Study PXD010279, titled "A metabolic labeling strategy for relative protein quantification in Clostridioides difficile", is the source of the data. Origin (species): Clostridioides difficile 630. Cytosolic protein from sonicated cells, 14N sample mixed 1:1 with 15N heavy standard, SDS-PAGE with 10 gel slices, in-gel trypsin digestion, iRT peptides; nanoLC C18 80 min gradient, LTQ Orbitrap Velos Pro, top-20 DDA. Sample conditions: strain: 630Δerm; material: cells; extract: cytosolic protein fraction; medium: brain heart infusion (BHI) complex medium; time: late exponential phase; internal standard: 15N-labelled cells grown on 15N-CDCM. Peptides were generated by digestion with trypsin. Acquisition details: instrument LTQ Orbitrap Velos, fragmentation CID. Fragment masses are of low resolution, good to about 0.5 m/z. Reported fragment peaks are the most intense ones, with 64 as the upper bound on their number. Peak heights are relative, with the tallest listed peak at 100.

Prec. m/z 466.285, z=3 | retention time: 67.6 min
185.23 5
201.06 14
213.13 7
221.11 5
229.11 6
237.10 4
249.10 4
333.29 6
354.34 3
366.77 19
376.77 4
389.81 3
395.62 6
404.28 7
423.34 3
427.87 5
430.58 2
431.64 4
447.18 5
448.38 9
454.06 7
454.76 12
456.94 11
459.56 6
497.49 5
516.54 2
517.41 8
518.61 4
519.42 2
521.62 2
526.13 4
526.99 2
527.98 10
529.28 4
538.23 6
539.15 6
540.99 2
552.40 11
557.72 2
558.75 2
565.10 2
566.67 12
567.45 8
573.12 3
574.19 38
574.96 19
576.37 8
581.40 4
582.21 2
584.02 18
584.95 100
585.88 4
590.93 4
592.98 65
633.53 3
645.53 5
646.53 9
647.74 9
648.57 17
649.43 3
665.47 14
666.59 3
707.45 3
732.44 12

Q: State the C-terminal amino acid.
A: K (lysine).

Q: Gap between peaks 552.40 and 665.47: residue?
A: The gap amounts to 113.07; the matching residue is leucine or isoleucine (L/I) at residue mass 113.08.

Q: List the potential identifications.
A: VLPELISQLSVAK
Conf.: near certain

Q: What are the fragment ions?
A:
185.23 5 a2
201.06 14 y2-NH3
213.13 7 b2
221.11 5 unknown
229.11 6 unknown
237.10 4 unknown
249.10 4 unknown
333.29 6 unknown
354.34 3 unknown
366.77 19 y7^2
376.77 4 unknown
389.81 3 unknown
395.62 6 unknown
404.28 7 y4
423.34 3 unknown
427.87 5 unknown
430.58 2 unknown
431.64 4 unknown
447.18 5 unknown
448.38 9 unknown
454.06 7 unknown
454.76 12 unknown
456.94 11 unknown
459.56 6 unknown
497.49 5 unknown
516.54 2 unknown
517.41 8 y5
518.61 4 unknown
519.42 2 unknown
521.62 2 unknown
526.13 4 unknown
526.99 2 unknown
527.98 10 unknown
529.28 4 unknown
538.23 6 unknown
539.15 6 unknown
540.99 2 unknown
552.40 11 b5
557.72 2 unknown
558.75 2 unknown
565.10 2 unknown
566.67 12 unknown
567.45 8 unknown
573.12 3 unknown
574.19 38 unknown
574.96 19 unknown
576.37 8 unknown
581.40 4 unknown
582.21 2 unknown
584.02 18 y11-H2O^2
584.95 100 unknown
585.88 4 unknown
590.93 4 unknown
592.98 65 y11^2
633.53 3 unknown
645.53 5 unknown
646.53 9 unknown
647.74 9 unknown
648.57 17 unknown
649.43 3 unknown
665.47 14 b6
666.59 3 b6 M+1
707.45 3 unknown
732.44 12 y7

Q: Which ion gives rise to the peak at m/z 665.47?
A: The peak at m/z 665.47 comes from b6, that is, the first 6 residues (VLPELI), charge 1+.

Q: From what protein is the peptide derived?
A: Electron transfer flavoprotein subunit alpha (etfA3, Q18AQ5), residues 316 to 328.

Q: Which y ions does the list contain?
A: y4, y5, y7 and y11.